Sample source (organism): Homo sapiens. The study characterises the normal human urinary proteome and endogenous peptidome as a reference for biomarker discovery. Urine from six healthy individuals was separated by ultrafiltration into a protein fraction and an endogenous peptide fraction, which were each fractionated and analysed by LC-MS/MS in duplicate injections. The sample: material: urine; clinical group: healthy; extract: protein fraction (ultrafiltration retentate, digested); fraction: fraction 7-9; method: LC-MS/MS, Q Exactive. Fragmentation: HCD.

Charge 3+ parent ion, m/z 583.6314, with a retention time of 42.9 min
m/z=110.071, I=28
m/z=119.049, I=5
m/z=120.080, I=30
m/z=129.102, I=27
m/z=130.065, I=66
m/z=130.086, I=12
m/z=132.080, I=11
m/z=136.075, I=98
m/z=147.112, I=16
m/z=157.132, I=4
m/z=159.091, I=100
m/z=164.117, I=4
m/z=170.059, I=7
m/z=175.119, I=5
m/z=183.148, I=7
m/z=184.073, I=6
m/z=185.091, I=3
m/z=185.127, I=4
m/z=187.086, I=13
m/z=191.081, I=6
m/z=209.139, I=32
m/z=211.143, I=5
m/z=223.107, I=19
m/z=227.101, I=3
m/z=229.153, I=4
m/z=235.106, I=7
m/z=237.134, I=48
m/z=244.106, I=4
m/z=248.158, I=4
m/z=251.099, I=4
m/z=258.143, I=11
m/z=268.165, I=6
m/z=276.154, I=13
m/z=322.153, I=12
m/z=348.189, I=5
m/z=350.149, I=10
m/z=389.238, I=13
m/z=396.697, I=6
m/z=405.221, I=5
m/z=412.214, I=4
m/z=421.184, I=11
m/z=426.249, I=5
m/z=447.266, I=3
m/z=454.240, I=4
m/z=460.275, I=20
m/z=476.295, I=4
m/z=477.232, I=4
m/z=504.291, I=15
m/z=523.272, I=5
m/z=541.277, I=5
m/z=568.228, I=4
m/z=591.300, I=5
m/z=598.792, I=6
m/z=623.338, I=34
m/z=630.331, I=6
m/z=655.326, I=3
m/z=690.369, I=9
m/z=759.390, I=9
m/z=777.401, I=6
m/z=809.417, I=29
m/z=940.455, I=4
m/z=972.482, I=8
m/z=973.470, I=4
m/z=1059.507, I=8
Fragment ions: y1 +K (147.112), y2 +E (276.154), y3 +L (389.238), y4 +A (460.275), y5 +Y (623.338), y6 +W (809.417), y7 +Y (972.482), y8 +S (1059.507), b2 +HV (237.134), b4 +PL (447.266), b5 +G (504.291), b6 +W (690.369), b7 +S (777.401), b8 +Y (940.455), y1-H2O (129.102), y1-NH3 (130.086), y2-H2O (258.143), y6-NH3++ (396.697), b7-H2O (759.390), a2 (209.139), a5 (476.295), AL-CO internal (157.132), PL-CO internal (183.148), AL internal (185.127), PL internal (211.143), SY-CO internal (223.107), YA internal (235.106), GW internal (244.106), SY internal (251.099), PLG internal (268.165), YW-CO internal (322.153), YAL internal (348.189), YW internal (350.149), WYA internal (421.184), PLGW internal (454.240), YALE internal (477.232), PLGWS internal (541.277), H immonium (110.071), Y immonium (136.075), W immonium (159.091)
Assignment: HVPLGWSYWYALEK (prob. 99%)
Modified residues: none; Elemental formula: C87H117N19O20; Cleavages seen: 11 of 13; Neutral mass: 1747.872 Da; Stretches of unproven order: H1-V2, P3-L4